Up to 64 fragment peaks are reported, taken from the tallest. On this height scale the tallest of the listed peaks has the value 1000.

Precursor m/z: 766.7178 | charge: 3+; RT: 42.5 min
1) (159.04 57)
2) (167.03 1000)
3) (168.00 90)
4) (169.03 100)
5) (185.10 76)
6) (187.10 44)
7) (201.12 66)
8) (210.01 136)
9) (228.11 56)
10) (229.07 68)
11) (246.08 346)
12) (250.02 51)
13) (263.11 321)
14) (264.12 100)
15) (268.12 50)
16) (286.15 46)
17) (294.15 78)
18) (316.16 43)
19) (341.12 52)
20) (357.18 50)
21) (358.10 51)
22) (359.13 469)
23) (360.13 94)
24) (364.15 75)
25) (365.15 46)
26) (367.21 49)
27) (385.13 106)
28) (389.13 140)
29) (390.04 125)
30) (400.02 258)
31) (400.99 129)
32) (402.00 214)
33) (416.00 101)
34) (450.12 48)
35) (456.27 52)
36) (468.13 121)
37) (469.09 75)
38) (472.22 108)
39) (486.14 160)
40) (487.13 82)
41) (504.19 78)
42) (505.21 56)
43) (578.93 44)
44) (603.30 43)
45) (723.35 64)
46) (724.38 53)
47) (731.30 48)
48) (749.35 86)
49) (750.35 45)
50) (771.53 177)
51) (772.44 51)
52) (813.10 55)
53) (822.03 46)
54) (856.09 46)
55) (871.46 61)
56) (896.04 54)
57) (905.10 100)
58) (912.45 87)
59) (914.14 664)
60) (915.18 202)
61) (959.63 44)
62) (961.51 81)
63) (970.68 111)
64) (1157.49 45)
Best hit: MNLLPSTPSSISSAGSPNTAHTK
ID confidence: probable
PTMs: none; Chemical formula: C96H160N28O35S; Calculated mass: 2297.1322 Da; Explained intensity: 35%; Bond coverage: 10 of 22; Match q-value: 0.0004; From protein: Transcription factor PDR1 (PDR1, P12383); Location: 337-359; Measured neutral mass: 2297.132 Da
Explained peaks: b2-H2O at 228.11, b2 at 246.08, b3-H2O at 341.12, b3 at 359.13, b3 M+1 at 360.13, y3-H2O at 367.21, y3 at 385.13, y4 at 456.27, b4 at 472.22, y16(2+) at 771.53, y17(2+) at 822.03, b18(2+) at 871.46, y19-H2O(2+) at 905.10, y9 at 912.45, y19(2+) at 914.14, y20-H2O(2+) at 961.51, y20(2+) at 970.68, y12 at 1157.49

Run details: The sample analysed here came from Saccharomyces cerevisiae. The sample: material: chromatin fraction. Proteins were subjected to digestion with trypsin. Run on Orbitrap Fusion, fragmented with HCD. Fragments were measured at unit resolution, so match them within 0.5 m/z.